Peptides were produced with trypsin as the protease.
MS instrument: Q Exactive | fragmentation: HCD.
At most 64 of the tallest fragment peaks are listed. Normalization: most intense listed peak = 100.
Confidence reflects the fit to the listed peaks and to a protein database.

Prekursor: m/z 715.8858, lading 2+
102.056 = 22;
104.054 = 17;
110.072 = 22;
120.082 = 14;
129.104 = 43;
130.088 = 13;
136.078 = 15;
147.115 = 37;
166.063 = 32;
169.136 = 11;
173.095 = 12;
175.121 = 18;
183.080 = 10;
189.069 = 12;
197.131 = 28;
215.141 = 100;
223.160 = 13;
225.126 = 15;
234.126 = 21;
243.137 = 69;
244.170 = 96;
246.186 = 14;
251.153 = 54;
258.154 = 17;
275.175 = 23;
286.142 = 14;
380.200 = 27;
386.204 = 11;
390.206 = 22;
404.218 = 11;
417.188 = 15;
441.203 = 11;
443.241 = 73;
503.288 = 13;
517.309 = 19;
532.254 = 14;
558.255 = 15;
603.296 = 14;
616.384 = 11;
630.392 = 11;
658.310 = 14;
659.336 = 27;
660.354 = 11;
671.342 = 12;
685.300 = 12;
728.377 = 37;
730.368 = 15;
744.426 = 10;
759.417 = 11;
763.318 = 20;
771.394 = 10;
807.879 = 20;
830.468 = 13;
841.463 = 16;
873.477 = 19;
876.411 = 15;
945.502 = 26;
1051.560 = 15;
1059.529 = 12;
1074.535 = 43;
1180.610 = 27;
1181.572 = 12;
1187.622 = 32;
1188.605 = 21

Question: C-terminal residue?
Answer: K (lysine).

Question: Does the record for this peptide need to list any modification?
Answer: Modifications to report: none.

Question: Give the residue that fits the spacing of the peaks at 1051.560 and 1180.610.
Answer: Observed 129.050, residue mass 129.043, matched to glutamate (E).

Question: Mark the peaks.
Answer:
* 244.170 = y2
* 251.153 = b2
* 129.104 = y1-H2O
* 147.115 = y1
* 659.336 = y11^2
* 1180.610 = y10
* 380.200 = b3
* 110.072 = Imm-H
* 102.056 = Imm-E
* 104.054 = Imm-M
* 1051.560 = y9
* 120.082 = Imm-F
* 658.310 = b5
* 130.088 = y1-NH3
* 223.160 = a2
* 386.204 = b6^2
* 771.394 = b6

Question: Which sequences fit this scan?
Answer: IHEMFLSTLDPK
Confidence in the match: very likely, 90%

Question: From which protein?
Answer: Acyl-coenzyme A thioesterase 9, mitochondrial (ACOT9, Q9Y305), residues 261 to 272.

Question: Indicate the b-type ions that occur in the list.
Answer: b2, b3, b5 and b6.

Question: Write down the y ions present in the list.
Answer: y1, y2, y9, y10 and y11.